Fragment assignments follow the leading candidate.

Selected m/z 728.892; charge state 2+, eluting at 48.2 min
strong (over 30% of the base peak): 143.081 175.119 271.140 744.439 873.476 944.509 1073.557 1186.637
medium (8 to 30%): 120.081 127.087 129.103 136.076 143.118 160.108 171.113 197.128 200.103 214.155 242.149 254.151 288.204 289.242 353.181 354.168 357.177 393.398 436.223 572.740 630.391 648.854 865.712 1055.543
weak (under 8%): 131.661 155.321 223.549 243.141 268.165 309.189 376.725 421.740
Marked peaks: 175.119 (y1 +R), 288.204 (y2 +L), 630.391 (y5 +QTI), 744.439 (y6 +N), 873.476 (y7 +E), 944.509 (y8 +A), 1073.557 (y9 +E), 1186.637 (y10 +I), 143.081 (b2 +AA), 271.140 (b3 +Q), 1055.543 (y9-H2O), 648.854 (y11-H2O++), 243.141 (a3), 200.103 (AQ internal), 214.155 (QI-CO internal), 242.149 (QI internal)
Candidate: AAQIEAENQTILR (prob. 99%)
Modified residues: none
Molecular formula: C61H105N19O22
Calculated mass: 1455.7682 Da
Bond coverage: 9 of 12
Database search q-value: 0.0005
Source protein: Uncharacterized protein (PTSG_05385, F2UA97)
Position in protein: 105-117
Neutral mass: 1455.769 Da
Order taken from the database: Q9-I11

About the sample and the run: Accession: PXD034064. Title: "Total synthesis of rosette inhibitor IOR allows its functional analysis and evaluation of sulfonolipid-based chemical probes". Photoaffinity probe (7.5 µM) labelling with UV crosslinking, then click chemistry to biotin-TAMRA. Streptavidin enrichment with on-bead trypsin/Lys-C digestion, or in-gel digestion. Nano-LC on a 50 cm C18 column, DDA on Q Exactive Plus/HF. The peptides come from proteins digested with trypsin.